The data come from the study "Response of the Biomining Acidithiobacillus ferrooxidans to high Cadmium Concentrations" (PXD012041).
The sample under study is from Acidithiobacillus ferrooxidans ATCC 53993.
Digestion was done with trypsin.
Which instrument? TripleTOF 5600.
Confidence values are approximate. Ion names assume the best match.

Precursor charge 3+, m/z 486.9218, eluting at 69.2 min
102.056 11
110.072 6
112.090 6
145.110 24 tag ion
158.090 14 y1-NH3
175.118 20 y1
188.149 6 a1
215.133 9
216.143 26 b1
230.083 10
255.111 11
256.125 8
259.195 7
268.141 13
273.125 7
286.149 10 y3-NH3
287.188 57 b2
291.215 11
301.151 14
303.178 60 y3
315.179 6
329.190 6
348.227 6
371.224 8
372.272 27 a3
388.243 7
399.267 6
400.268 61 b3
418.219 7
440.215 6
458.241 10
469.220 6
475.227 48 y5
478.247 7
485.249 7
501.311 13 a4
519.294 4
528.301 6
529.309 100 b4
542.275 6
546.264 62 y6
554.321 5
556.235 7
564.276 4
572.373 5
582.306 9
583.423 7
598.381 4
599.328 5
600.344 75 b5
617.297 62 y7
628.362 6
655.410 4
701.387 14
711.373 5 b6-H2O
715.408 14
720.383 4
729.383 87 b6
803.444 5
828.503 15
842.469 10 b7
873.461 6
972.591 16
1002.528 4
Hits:
* (itraq4)-AALEAELAAGDGAR [99%]
Calculated monoisotopic mass: 1457.7596 Da | Precursor error: -11.0 ppm | Source protein: aminomethyltransferase (gcvT, A0A2W1KRQ0) | Protein's organism: Acidithiobacillus ferrooxidans | Residues whose order the peaks leave open: G10-D11, G12-A13